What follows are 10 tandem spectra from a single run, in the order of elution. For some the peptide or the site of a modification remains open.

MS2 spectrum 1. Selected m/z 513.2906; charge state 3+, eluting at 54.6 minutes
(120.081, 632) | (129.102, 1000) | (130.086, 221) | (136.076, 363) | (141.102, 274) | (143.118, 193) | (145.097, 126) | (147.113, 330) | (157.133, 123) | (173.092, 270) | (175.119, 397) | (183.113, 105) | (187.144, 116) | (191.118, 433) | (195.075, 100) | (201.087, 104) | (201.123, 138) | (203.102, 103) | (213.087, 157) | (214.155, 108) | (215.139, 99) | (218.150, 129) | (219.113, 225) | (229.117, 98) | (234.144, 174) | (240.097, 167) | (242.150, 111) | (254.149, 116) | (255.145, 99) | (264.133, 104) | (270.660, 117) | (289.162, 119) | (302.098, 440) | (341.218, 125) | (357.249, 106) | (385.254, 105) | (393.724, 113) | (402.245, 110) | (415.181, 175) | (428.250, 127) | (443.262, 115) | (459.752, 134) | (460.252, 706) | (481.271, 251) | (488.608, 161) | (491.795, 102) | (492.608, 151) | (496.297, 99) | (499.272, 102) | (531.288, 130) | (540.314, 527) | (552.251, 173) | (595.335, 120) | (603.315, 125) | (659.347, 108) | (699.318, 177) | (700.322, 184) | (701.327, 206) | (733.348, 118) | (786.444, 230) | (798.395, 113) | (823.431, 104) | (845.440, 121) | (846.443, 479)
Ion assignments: 147.113 y1+ +K; 218.150 y2+ +A; 443.262 y4+ +PQ; 540.314 y5+ +P; 270.660 y5++; 798.395 y7+ +EE; 499.272 y9++ +KA; 428.250 b3+ +KE[+57.0215]I; 129.102 y1-H2O+; 130.086 y1-NH3+; 201.123 y2-NH3+
Leading candidate: KE[+57.0215]ILKAEEPPQAK
ID confidence: 0.20
Other contenders: [+57.0215]-KEILKAEEPPQAK 0.10; K[+57.0215]EILKAEEPPQAK 0.10; none of these 0.60
Same sequence; the site is what is uncertain.

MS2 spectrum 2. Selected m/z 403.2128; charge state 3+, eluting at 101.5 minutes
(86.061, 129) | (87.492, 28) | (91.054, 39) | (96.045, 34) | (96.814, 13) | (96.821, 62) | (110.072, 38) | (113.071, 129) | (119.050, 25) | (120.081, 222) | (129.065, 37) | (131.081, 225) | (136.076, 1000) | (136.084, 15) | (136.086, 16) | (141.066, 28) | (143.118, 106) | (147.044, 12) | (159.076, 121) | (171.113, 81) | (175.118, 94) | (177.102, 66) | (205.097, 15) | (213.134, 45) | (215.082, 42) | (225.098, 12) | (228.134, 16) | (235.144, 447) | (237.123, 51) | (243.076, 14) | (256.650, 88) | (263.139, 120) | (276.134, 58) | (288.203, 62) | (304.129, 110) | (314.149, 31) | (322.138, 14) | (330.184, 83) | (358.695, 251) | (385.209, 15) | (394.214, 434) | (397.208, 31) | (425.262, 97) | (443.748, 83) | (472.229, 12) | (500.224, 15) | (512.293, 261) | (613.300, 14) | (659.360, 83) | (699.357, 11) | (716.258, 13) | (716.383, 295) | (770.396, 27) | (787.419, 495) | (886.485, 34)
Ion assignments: 175.118 y1+ +R; 288.203 y2+ +L; 425.262 y3+ +H; 213.134 y3++; 512.293 y4+ +S; 256.650 y4++; 659.360 y5+ +F; 330.184 y5++; 716.383 y6+ +G; 358.695 y6++; 787.419 y7+ +A; 394.214 y7++; 886.485 y8+ +V; 443.748 y8++; 159.076 b2+ +GT; 322.138 b3+ +Y; 699.357 y6-NH3+; 770.396 y7-NH3+; 385.209 y7-H2O++; 141.066 b2-H2O+; 304.129 b3-H2O+; 131.081 a2+; 397.208 parent-H2O+++; 129.065 int(AG); 143.118 int(VA-CO); 171.113 int(VA); 177.102 int(GF-CO); 205.097 int(GF); 225.098 int(SH); 228.134 int(VAG); 235.144 int(YV-CO); 263.139 int(YV); 276.134 int(AGF); 110.072 imm(H); 120.081 imm(F); 136.076 imm(Y)
Leading candidate: GTYVAGFSHLR
ID confidence: 0.99
Other contenders: none

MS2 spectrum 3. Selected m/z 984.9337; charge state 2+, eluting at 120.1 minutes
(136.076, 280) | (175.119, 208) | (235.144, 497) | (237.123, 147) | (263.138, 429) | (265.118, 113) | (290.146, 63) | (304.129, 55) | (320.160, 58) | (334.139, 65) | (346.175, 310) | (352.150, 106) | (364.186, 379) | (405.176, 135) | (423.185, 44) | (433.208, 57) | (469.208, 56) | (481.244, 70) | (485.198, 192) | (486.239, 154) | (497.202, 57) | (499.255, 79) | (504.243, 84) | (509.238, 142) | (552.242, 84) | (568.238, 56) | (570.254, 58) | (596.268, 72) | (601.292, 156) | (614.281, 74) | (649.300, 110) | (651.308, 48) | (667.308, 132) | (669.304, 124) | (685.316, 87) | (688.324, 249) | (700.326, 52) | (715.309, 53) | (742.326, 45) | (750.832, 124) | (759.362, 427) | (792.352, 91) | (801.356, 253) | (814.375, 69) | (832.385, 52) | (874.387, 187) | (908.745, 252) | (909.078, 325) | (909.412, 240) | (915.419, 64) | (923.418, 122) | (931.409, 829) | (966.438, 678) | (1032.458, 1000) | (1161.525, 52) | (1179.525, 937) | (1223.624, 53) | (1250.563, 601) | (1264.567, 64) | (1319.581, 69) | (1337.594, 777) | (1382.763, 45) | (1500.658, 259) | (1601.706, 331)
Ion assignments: 175.119 y1+ +R; 290.146 y2+ +D; 649.300 y5+ +VME; 263.138 b2+ +YV; 364.186 b3+ +T; 614.281 b5+ +YS; 685.316 b6+ +A; 832.385 b7+ +F; 346.175 b3-H2O+; 509.238 b4-H2O+; 596.268 b5-H2O+; 667.308 b6-H2O+; 814.375 b7-H2O+; 915.419 b8-H2O+; 235.144 a2+; 320.160 int(AFT); 334.139 int(TYS-H2O); 352.150 int(TYS); 423.185 int(TYSA); 469.208 int(YSAF); 136.076 imm(Y)
Leading candidate: YVTYSAFTGD[+57.0215]ASVMEDR
ID confidence: 0.50
Other contenders: YVTYSAFTGDASVM[+57.0215]EDR 0.10; YVTYSAFTGDASVME[+57.0215]DR 0.05; none of these 0.35
Same sequence; the site is what is uncertain.

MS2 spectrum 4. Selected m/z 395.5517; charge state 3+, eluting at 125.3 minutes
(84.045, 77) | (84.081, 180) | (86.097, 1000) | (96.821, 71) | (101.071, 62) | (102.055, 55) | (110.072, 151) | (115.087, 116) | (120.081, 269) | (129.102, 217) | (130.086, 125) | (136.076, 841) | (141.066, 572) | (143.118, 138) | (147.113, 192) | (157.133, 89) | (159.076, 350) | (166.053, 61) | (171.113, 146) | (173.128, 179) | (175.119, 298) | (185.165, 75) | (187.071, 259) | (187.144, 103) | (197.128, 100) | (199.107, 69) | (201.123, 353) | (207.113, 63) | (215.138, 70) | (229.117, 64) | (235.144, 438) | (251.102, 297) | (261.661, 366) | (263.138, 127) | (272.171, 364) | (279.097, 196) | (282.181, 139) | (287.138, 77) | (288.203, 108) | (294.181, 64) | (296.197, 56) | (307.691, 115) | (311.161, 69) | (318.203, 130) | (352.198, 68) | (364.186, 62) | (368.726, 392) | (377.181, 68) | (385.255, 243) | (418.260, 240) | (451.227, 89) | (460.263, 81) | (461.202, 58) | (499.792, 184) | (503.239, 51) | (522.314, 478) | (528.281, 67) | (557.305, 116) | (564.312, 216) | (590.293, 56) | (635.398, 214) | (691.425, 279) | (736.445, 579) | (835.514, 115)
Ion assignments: 175.119 y1+ +R; 272.171 y2+ +P; 385.255 y3+ +I; 522.314 y4+ +H; 261.661 y4++; 635.398 y5+ +L; 318.203 y5++; 736.445 y6+ +T; 368.726 y6++; 835.514 y7+ +V; 418.260 y7++; 499.792 y8++ +Y; 557.305 y9++ +D; 187.071 b2+ +AD; 159.076 a2+; 173.128 int(VT-CO); 187.144 int(TL-CO); 197.128 int(TL-H2O); 201.123 int(VT); 215.138 int(TL); 235.144 int(YV-CO); 251.102 int(DY-CO); 263.138 int(YV); 279.097 int(DY); 352.198 int(TLH); 364.186 int(YVT); 86.097 imm(L/I); 110.072 imm(H); 136.076 imm(Y)
Leading candidate: ADYVTLHIPR
ID confidence: 0.99
Other contenders: none

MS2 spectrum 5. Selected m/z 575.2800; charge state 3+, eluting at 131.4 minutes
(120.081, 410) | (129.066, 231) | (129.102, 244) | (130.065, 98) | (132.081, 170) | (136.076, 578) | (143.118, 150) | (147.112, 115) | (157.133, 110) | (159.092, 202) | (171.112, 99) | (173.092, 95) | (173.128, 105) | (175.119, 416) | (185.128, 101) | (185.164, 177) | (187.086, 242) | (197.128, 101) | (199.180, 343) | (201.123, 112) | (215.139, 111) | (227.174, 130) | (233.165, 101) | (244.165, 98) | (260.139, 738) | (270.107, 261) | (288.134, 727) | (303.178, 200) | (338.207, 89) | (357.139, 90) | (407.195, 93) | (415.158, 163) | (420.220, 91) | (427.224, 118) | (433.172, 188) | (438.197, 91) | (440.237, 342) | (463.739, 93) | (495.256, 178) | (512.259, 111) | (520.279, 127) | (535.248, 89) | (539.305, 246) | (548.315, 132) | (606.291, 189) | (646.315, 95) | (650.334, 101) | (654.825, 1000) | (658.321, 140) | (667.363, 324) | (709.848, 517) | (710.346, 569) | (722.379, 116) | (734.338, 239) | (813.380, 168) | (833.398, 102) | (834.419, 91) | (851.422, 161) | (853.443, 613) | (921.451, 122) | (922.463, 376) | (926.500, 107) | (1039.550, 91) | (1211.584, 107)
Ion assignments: 175.119 y1+ +R; 303.178 y2+ +Q; 440.237 y3+ +H; 539.305 y4+ +V; 667.363 y5+ +Q; 853.443 y6+ +W; 427.224 y6++; 1039.550 y8+ +SV; 520.279 y8++; 1211.584 y10+ +GD; 654.825 y11++ +P; 288.134 b2+ +TW; 650.334 y5-NH3+; 646.315 y11-NH3++; 709.848 y12-H2O++; 710.346 y12-NH3++; 260.139 a2+; 270.107 int(PGD); 357.139 int(PGDS); 159.092 imm(W)
Leading candidate: TWQPGDSVWQVHQR
ID confidence: 0.99
Other contenders: none

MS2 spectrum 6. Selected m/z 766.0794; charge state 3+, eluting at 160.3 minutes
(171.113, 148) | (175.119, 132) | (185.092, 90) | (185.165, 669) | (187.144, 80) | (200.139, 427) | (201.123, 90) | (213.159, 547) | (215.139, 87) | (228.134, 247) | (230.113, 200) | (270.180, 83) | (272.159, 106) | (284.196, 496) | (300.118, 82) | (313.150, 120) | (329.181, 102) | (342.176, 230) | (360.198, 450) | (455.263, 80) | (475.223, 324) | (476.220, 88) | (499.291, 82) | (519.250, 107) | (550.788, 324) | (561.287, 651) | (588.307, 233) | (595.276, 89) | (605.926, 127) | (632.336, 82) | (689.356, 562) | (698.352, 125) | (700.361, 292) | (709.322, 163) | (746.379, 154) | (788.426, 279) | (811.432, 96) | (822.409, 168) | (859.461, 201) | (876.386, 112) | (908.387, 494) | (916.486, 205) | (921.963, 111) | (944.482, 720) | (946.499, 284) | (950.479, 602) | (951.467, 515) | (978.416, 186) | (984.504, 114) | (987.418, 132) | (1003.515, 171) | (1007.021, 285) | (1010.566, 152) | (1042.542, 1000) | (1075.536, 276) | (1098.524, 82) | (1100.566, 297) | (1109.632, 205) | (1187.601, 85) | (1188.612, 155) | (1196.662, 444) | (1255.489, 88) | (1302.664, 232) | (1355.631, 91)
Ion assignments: 175.119 y1+ +R; 360.198 y3+ +GQ; 475.223 y4+ +N[+0.9840]; 588.307 y5+ +L; 689.356 y6+ +T; 788.426 y7+ +V; 859.461 y8+ +A; 916.486 y9+ +G; 1003.515 y10+ +S; 1100.566 y11+ +P; 550.788 y11++; 1187.601 y12+ +S; 921.963 y18++; 950.479 y19++ +G; 1007.021 y20++ +I; 1042.542 y21++ +A; 213.159 b2+ +VI; 284.196 b3+ +A; 1010.566 b10+; 1109.632 b11+ +V; 1196.662 b12+ +S; 185.165 a2+; 171.113 int(IG); 185.092 int(SP); 187.144 int(TL-CO); 201.123 int(VT); 215.139 int(TL); 228.134 int(IGG); 272.159 int(AVT); 313.150 int(PSGA); 329.181 int(GAVT)
Leading candidate: VIAIGGDRVEVSPSGAVTLN[+0.9840]GQR
ID confidence: 0.99
Other contenders: none

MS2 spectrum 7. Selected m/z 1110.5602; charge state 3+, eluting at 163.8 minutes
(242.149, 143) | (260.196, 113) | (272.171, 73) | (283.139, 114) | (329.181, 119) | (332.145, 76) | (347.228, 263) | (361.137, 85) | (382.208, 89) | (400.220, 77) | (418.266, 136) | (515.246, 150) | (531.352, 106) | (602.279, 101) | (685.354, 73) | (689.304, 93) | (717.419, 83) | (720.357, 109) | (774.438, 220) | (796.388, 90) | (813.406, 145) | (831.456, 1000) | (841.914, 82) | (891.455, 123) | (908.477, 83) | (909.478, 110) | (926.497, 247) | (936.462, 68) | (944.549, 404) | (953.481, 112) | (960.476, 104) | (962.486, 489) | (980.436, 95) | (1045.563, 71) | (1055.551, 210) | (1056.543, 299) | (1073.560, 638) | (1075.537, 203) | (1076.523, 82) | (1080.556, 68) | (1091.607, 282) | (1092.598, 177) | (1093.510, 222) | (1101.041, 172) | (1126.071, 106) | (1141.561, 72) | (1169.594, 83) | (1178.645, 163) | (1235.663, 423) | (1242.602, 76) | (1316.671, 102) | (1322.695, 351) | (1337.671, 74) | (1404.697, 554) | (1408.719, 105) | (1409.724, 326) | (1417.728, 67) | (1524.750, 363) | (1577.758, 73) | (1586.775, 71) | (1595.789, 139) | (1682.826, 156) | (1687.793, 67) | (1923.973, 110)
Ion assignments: 260.196 y2+ +LK; 418.266 y4+ +SA; 531.352 y5+ +L; 774.438 y7+ +DQ; 1417.728 y13+
Leading candidate: ELAELGEQQSSLNAQWQSEK[+58.0055]GAIDQLSALK
ID confidence: 0.30
Other contenders: none of these 0.70

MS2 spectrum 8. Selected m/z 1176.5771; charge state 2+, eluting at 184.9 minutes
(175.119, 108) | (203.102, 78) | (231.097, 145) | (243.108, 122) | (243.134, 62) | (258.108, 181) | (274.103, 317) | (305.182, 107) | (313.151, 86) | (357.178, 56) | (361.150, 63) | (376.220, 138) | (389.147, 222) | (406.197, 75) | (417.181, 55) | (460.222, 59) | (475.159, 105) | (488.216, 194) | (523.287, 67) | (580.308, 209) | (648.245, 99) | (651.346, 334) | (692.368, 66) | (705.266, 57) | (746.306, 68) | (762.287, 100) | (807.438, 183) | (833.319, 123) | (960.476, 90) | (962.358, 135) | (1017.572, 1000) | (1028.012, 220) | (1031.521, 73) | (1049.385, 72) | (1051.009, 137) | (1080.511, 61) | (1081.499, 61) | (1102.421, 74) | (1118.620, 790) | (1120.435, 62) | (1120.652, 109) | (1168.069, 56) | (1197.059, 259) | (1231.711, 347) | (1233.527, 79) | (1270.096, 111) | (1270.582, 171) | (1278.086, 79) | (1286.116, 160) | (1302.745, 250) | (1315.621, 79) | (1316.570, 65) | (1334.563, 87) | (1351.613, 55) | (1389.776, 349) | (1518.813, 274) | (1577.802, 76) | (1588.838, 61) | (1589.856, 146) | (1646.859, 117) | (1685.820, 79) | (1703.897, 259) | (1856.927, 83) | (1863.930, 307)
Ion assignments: 305.182 y3+ +SAK; 376.220 y4+ +A; 523.287 y5+ +F; 580.308 y6+ +G; 651.346 y7+ +A; 807.438 y9+ +GV; 1017.572 y11+ +PL; 1118.620 y12+ +T; 1231.711 y13+ +I; 1302.745 y14+ +A; 1389.776 y15+ +S; 1518.813 y16+ +E; 1589.856 y17+ +A; 1646.859 y18+ +G; 1703.897 y19+ +G; 1863.930 y20+ +C[+57.0215]; 258.108 b3+ +ADA; 389.147 b4+ +M; 488.216 b5+ +V; 648.245 b6+ +C[+57.0215]; 705.266 b7+ +G; 762.287 b8+ +G; 833.319 b9+ +A; 962.358 b10+ +E; 1049.385 b11+ +S; 1120.435 b12+ +A; 1233.527 b13+ +I; 1334.563 b14+ +T; 1102.421 b12-H2O+; 1316.570 b14-H2O+; 361.150 a4+; 460.222 a5+; 417.181 int(DAMV)
Leading candidate: ADAMVC[+57.0215]GGAESAITPLGVAGFASAK as its M+1 isotope
ID confidence: 0.99
Other contenders: none

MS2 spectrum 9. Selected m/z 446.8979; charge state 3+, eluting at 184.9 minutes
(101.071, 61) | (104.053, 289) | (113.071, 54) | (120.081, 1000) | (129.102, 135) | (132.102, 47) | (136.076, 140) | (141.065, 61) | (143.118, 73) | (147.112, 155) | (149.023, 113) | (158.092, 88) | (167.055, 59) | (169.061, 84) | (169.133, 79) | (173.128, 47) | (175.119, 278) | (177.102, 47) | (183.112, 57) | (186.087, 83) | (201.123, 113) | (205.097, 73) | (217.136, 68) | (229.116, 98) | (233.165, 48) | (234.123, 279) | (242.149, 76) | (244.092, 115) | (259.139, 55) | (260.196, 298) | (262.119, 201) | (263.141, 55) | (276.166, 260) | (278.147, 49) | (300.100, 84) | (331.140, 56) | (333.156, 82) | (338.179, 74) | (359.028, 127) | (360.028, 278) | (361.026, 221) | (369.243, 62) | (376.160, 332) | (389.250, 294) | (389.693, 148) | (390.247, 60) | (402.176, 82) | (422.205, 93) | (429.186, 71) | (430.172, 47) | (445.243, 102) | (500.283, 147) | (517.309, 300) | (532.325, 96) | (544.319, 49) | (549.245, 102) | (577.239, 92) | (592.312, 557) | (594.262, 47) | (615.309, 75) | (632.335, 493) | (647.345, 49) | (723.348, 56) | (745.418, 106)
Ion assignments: 175.119 y1+ +R; 276.166 y2+ +T; 389.250 y3+ +I; 517.309 y4+ +Q; 632.335 y5+ +D; 745.418 y6+ +I; 262.119 b2+ +[+57.0215]-GF; 376.160 b3+ +N; 594.262 b5+ +AF; 158.092 y1-NH3+; 259.139 y2-NH3+; 500.283 y4-NH3+; 615.309 y5-NH3+; 429.186 b4-H2O+; 430.172 b4-NH3+; 577.239 b5-NH3+; 234.123 a2+; 186.087 int(NA); 201.123 int(ID-CO); 229.116 int(ID); 242.149 int(QI); 244.092 int(DQ); 333.156 int(FNA); 101.071 imm(Q); 120.081 imm(F)
Leading candidate: [+57.0215]-GFNAFIDQITR
ID confidence: 0.60
Other contenders: none of these 0.40

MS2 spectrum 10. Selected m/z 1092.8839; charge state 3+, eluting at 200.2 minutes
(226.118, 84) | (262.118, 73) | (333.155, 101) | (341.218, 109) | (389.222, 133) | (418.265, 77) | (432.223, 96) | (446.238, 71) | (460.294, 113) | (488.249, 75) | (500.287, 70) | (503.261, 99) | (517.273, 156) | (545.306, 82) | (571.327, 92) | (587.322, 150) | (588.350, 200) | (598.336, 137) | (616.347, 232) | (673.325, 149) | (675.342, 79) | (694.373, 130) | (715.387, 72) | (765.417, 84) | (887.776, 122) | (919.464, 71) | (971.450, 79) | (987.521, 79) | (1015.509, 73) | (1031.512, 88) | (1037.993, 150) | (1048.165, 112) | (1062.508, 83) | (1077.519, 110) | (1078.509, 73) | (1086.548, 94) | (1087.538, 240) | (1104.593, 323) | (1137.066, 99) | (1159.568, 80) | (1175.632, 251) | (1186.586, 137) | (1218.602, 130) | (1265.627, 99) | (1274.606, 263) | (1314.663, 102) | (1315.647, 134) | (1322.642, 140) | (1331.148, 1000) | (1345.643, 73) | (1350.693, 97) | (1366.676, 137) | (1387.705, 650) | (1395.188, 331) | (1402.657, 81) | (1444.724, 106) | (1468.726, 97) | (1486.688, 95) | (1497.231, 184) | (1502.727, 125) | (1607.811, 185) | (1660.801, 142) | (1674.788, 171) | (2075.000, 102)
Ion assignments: 418.265 y4+; 694.373 y6+ +FE; 765.417 y7+ +A; 1104.593 y10+ +PEL; 1175.632 y11+ +A; 1387.705 y13+ +PD; 1502.727 y14+ +D; 1674.788 y16+ +GD; 2075.000 y19+ +SQK[+57.0215]; 1037.993 y19++; 1087.538 y20++ +V; 1137.066 y21++ +V; 1218.602 y22++ +Y; 1331.148 y24++ +PQ; 1366.676 y25++ +A; 1395.188 y26++ +G; 1468.726 y27++ +F; 1497.231 y28++ +G; 1031.512 y29+++ +V; 341.218 b4+; 545.306 b6+ +FG; 616.347 b7+ +A; 1322.642 y24-NH3++; 598.336 b7-H2O+; 1086.548 b11-NH3+; 1078.509 b21-NH3++; 588.350 a7+; 226.118 int(PQ); 262.118 int(GFG); 333.155 int(GFGA); 488.249 int(PQYV); 500.287 int(VSQK[+57.0215]); 587.322 int(PQYVV)
Leading candidate: LAVGFGAPQYVVSQK[+57.0215]GDDPDAPELAFEASLK
ID confidence: 0.70
Other contenders: none of these 0.30

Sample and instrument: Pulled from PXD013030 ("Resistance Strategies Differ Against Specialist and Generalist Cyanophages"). Experimental condition: organism: Synechococcus; treatment: cyanophage infection. Cleavage enzyme: trypsin. MS instrument: Q Exactive | fragmentation: HCD.